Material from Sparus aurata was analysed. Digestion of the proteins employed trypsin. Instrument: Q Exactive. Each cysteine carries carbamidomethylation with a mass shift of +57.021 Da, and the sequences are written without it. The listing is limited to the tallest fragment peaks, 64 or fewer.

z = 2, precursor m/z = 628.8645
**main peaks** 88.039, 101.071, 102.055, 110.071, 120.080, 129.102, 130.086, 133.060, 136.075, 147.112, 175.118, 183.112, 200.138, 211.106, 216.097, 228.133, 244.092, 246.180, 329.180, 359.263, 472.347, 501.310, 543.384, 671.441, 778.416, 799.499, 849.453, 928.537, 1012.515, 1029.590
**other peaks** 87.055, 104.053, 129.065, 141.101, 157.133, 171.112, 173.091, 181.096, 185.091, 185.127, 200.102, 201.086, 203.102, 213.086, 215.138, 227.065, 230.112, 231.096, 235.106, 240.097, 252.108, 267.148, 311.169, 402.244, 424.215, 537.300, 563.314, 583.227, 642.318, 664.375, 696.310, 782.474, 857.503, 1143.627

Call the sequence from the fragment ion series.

Charge 2+ and m/z 628.8645 put the neutral mass of the precursor at 1255.714 Da.

The y ions, taken from the C-terminus, build up from water plus a proton (19.018):
y1 147.112: +128.094 = K
y2 246.180: +99.068 = V
y3 359.263: +113.083 = L/I
y4 472.347: +113.084 = L/I
y5 543.384: +71.037 = A
y6 671.441: +128.057 = Q
y7 799.499: +128.058 = Q
y8 928.537: +129.038 = E
y9 1029.590: +101.053 = T
y10 1143.627: +114.037 = N
Whole peptide (MH+) minus the last y ion: 113.09 = L/I

b ladder, starting at 1.007 for a proton, read from the N-terminus:
b2 228.133: +227.126 = a gap that fits A + R, or L/I + N, or Q + V (order open)
b3 329.180: +101.047 = T

The matched peptide is LNTEQQALLVK, calculated mass 1255.714 Da. Caveat: nothing in these steps tells L from I.

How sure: very strong
Fragment matches:
- 87.055: imm N
- 101.071: imm Q
- 102.055: imm E
- 129.102: y1-18
- 130.086: y1-17
- 147.112: y1
- 200.138: a2
- 211.106: b2-17
- 228.133: b2
- 246.180: y2
- 311.169: b3-18
- 329.180: b3
- 359.263: y3
- 472.347: y4
- 543.384: y5
- 563.314: y10-18(2+)
- 671.441: y6
- 782.474: y7-17
- 799.499: y7
- 928.537: y8
- 1029.590: y9
- 1143.627: y10